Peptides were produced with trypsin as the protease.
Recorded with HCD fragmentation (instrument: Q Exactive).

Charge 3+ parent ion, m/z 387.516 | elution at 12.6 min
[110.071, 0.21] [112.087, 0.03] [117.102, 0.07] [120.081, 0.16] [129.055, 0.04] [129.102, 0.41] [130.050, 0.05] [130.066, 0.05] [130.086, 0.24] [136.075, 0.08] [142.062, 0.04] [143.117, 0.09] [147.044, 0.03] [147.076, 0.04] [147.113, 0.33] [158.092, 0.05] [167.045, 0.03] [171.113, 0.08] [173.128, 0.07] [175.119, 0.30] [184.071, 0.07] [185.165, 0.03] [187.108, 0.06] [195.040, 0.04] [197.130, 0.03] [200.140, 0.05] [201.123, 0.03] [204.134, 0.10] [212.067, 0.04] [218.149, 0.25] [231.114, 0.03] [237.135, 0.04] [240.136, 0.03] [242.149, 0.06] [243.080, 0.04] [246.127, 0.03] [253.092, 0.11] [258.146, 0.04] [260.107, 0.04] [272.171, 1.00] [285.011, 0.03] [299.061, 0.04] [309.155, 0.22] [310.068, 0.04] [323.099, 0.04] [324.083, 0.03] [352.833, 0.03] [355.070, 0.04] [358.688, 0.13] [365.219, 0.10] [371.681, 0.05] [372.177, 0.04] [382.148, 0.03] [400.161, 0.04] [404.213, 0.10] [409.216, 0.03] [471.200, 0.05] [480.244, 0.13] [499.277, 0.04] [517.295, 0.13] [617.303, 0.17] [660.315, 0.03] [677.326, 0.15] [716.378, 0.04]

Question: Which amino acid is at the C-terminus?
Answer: Lysine, symbol K.

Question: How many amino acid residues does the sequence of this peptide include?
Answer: It has 10 residues.

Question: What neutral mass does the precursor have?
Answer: In daltons, 1159.526, from (m/z − 1.00728) × 3.

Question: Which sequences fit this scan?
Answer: NNDTVHDFAK (high, 99%)

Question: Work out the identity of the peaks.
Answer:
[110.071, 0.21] [Imm-H] [112.087, 0.03] [?] [117.102, 0.07] [?] [120.081, 0.16] [Imm-F] [129.055, 0.04] [?] [129.102, 0.41] [y1-H2O] [130.050, 0.05] [?] [130.066, 0.05] [?] [130.086, 0.24] [y1-NH3] [136.075, 0.08] [?] [142.062, 0.04] [?] [143.117, 0.09] [?] [147.044, 0.03] [?] [147.076, 0.04] [?] [147.113, 0.33] [y1] [158.092, 0.05] [?] [167.045, 0.03] [?] [171.113, 0.08] [?] [173.128, 0.07] [?] [175.119, 0.30] [?] [184.071, 0.07] [?] [185.165, 0.03] [?] [187.108, 0.06] [?] [195.040, 0.04] [?] [197.130, 0.03] [?] [200.140, 0.05] [y2-H2O] [201.123, 0.03] [y2-NH3] [204.134, 0.10] [?] [212.067, 0.04] [b2-NH3] [218.149, 0.25] [y2] [231.114, 0.03] [?] [237.135, 0.04] [?] [240.136, 0.03] [?] [242.149, 0.06] [?] [243.080, 0.04] [?] [246.127, 0.03] [?] [253.092, 0.11] [?] [258.146, 0.04] [?] [260.107, 0.04] [?] [272.171, 1.00] [?] [285.011, 0.03] [?] [299.061, 0.04] [?] [309.155, 0.22] [y5(2+)] [310.068, 0.04] [?] [323.099, 0.04] [?] [324.083, 0.03] [?] [352.833, 0.03] [?] [355.070, 0.04] [?] [358.688, 0.13] [y6(2+)] [365.219, 0.10] [y3] [371.681, 0.05] [?] [372.177, 0.04] [?] [382.148, 0.03] [?] [400.161, 0.04] [int. HDF] [404.213, 0.10] [?] [409.216, 0.03] [y7(2+)] [471.200, 0.05] [int. HDFA] [480.244, 0.13] [y4] [499.277, 0.04] [?] [517.295, 0.13] [?] [617.303, 0.17] [y5] [660.315, 0.03] [?] [677.326, 0.15] [?] [716.378, 0.04] [?]

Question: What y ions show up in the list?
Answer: y1, y2, y3, y4, y5, y6 and y7.